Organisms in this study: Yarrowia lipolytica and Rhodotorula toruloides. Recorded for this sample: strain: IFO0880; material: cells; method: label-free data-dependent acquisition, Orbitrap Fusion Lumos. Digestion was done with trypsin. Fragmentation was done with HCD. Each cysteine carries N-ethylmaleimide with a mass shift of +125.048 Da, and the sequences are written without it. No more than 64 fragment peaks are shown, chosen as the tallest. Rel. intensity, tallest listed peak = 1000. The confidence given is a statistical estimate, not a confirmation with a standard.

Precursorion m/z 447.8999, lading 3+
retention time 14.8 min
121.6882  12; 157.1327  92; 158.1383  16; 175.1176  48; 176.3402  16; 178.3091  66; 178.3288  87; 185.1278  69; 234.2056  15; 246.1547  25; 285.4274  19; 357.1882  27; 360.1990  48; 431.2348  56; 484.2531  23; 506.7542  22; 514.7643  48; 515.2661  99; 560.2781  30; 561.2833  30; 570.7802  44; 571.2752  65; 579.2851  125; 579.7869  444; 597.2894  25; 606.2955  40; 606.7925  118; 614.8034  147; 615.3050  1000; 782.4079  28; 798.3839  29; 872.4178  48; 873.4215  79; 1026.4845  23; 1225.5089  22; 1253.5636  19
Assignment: LAERPTNEANAR, 99%
Formula: C54H92N20O20 | Calculated monoisotopic mass: 1340.6797 Da | Precursor error: -1.3 ppm | Explained intensity: 28% | Bonds covered: 9 of 11
Assigned peaks:
| m/z | ion |
|---|---|
| 614.80 | y11++ |
| 579.29 | y10++ |
| 157.13 | a2 |
| 185.13 | b2 |
| 431.23 | y4 |
| 514.76 | y9++ |
| 360.20 | y3 |
| 175.12 | y1 |
| 872.42 | y8 |
| 606.30 | y11-NH3++ |
| 560.28 | y5 |
| 782.41 | b7 |
| 357.19 | internal AER |
| 246.15 | y2 |
| 484.25 | internal ERPT |
| 158.14 | a2 isotope |